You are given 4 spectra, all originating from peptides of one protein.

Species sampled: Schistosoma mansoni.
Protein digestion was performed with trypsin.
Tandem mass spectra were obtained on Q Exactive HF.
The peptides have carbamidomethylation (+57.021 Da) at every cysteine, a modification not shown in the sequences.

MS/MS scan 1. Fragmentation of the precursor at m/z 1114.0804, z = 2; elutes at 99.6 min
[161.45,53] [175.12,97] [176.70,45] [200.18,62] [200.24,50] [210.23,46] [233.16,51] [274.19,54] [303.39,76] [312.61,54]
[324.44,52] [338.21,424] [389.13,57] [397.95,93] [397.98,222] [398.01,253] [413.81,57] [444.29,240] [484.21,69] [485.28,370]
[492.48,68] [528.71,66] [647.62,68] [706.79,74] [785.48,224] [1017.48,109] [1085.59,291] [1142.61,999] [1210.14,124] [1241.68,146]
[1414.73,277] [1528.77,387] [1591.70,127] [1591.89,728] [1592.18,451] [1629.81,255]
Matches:
* (pyro)-QIIFLTDGDVGNADEVIGLVR: 99%
Assignments: y1 = 175.12, y2 = 274.19, y4 = 444.29, y7 = 785.48, y10 = 1085.59, y11 = 1142.61, y12 = 1241.68, y15 = 1528.77, y16 = 1629.81, b3 = 338.21, b4 = 485.28, int(TDGD) = 389.13

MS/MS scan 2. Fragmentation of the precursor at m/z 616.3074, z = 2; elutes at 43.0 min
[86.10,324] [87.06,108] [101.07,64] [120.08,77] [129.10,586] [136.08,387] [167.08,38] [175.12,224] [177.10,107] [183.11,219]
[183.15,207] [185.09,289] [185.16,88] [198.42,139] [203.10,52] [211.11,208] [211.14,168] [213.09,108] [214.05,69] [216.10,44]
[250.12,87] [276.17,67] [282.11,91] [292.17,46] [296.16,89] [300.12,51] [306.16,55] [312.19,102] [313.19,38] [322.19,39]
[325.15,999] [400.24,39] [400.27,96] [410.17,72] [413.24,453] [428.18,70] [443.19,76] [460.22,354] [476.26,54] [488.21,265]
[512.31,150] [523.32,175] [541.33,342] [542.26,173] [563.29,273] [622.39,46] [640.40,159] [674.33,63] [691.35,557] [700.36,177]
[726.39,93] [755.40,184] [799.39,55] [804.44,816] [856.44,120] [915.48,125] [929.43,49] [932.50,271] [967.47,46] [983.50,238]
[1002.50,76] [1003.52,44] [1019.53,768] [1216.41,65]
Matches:
* DPSQLQSAVMR: 99%
Assignments: y1 = 175.12, y2 = 306.16, y4 = 476.26, y5 = 563.29, y6 = 691.35, y7 = 804.44, y8 = 932.50, y9 = 1019.53, b2 = 213.09, b3 = 300.12, b4 = 428.18, y6-NH3 = 674.33, y8-NH3 = 915.48, y9-NH3 = 1002.50, b3-H2O = 282.11, b4-H2O = 410.17, a2 = 185.09, L/I immonium = 86.10, Q immonium = 101.07

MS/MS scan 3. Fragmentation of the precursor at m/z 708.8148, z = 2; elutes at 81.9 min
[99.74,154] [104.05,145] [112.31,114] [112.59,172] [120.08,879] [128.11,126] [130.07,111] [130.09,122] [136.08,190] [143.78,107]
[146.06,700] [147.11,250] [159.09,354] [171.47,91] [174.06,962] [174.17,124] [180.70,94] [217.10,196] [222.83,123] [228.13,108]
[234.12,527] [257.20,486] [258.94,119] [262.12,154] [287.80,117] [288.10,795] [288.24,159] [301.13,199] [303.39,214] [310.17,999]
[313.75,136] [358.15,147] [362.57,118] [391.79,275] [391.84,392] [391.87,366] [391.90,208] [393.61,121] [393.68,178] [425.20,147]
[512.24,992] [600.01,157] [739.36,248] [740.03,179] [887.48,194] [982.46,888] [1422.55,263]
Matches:
* (ac)-MNFGWNISDYK: 99%
Assignments: y1 = 147.11, y2 = 310.17, y3 = 425.20, y4 = 512.24, y6 = 739.36, y8 = 982.46, b1 = 174.06, b2 = 288.10, y1-NH3 = 130.09, a1 = 146.06, int(NI) = 228.13, int(NF-CO) = 234.12, int(NF) = 262.12, int(WN) = 301.13, int(GWN) = 358.15, M immonium = 104.05, F immonium = 120.08, Y immonium = 136.08, W immonium = 159.09

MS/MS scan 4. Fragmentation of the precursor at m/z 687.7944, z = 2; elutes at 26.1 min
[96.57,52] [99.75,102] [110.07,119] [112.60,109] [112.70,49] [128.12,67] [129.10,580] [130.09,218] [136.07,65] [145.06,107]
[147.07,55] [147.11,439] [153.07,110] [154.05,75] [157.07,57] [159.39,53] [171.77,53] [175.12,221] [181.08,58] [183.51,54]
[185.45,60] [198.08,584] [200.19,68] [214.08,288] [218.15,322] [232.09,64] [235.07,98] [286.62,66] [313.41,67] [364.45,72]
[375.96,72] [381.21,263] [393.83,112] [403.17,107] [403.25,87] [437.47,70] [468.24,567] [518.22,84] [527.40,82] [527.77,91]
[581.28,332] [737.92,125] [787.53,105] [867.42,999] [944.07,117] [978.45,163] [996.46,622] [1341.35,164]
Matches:
* SGSM(ox)EGDNISYAK: 99%
Assignments: y1 = 147.11, y2 = 218.15, y3 = 381.21, y4 = 468.24, y8 = 867.42, y9 = 996.46, b2 = 145.06, b3 = 232.09, y1-H2O = 129.10, y1-NH3 = 130.09, y9-H2O = 978.45, b3-H2O = 214.08, int(SM(ox)) = 235.07, Y immonium = 136.07

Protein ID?
Putative vacuolar protein sorting 26, vps26 (A0A3Q0KV65).

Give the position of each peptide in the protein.
MNFGWNISDYK (1-11), SGSMEGDNISYAK (304-316), QIIFLTDGDVGNADEVIGLVR (395-415), DPSQLQSAVMR (453-463).

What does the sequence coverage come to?
7% of the protein: 56 of 828 residues.